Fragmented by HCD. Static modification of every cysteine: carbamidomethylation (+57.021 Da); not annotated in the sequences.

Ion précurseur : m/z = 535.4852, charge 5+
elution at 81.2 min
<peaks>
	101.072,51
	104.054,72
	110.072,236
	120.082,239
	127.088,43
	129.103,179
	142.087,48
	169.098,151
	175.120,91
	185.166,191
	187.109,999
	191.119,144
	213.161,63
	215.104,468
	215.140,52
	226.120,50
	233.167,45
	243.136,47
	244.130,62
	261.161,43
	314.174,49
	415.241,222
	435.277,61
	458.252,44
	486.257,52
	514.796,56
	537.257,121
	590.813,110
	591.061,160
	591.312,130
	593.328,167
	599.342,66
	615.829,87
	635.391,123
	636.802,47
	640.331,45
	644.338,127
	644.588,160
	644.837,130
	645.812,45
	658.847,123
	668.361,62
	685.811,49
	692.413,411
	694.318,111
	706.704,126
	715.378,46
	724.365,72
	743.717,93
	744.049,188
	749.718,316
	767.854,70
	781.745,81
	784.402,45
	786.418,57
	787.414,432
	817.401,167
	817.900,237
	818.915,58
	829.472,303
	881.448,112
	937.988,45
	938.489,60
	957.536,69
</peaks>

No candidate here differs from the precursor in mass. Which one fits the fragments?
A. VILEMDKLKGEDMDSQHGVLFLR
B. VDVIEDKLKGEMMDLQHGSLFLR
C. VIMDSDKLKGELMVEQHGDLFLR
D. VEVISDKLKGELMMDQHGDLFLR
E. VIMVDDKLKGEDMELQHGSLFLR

Candidate B. How many b and y ions match? 3 for A, 19 for B, 4 for C, 3 for D and 8 for E.

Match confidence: 0.99
Assigned peaks:
187.109  a2
215.104  b2
787.414  y20+++
692.413  y6
749.718  y19+++
829.472  y7
120.082  immonium F
817.900  y14++ M+1
110.072  immonium H
415.241  y7++
185.166  internal VI-CO
593.328  y10++
817.401  y14++
706.704  y18+++
635.391  y5
658.847  y11++
881.448  y15++
175.120  y1
724.365  y12++
104.054  immonium M
957.536  y8
213.161  internal VI
668.361  y17+++
244.130  internal DK
435.277  y3
938.489  y16++ M+1
215.140  internal IE-CO
486.257  internal IEDK
101.072  immonium Q
314.174  b3
243.136  internal IE
937.988  y16++
233.167  internal LF-CO
261.161  internal LF